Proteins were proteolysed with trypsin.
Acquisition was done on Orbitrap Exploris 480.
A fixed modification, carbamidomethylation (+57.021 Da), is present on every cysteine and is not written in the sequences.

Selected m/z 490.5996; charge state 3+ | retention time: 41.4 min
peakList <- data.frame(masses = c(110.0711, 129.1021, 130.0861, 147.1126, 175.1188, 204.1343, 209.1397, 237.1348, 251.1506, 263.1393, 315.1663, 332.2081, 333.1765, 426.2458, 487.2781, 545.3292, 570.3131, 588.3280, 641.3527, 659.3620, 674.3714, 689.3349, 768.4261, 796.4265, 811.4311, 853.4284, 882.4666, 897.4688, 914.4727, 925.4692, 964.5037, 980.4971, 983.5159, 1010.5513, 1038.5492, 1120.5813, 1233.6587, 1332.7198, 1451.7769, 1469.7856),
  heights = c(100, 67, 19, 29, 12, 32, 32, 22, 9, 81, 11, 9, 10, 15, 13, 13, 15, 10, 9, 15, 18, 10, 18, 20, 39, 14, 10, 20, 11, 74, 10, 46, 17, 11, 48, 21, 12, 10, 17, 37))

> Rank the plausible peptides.
HVLHTAHELVEGK
Match confidence: very strong, 99%

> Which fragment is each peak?
ion	m/z
y1	147.1126
y2	204.1343
y3	333.1765
y5	545.3292
y6	674.3714
y7	811.4311
y8	882.4666
y9	983.5159
y10	1120.5813
y11	1233.6587
y12	1332.7198
b2	237.1348
b4	487.2781
b5	588.3280
b6	659.3620
b7	796.4265
b8	925.4692
b9	1038.5492
y1-H2O	129.1021
y1-NH3	130.0861
y3-H2O	315.1663
b3-H2O	332.2081
b5-H2O	570.3131
b6-H2O	641.3527
a2	209.1397
a7	768.4261
a8	897.4688
a9	1010.5513
precursor	1469.7856
int LH	251.1506
Imm-H	110.0711

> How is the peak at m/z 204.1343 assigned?
m/z 204.1343 is assigned as y2, that is, the last 2 residues (GK), charge 1+.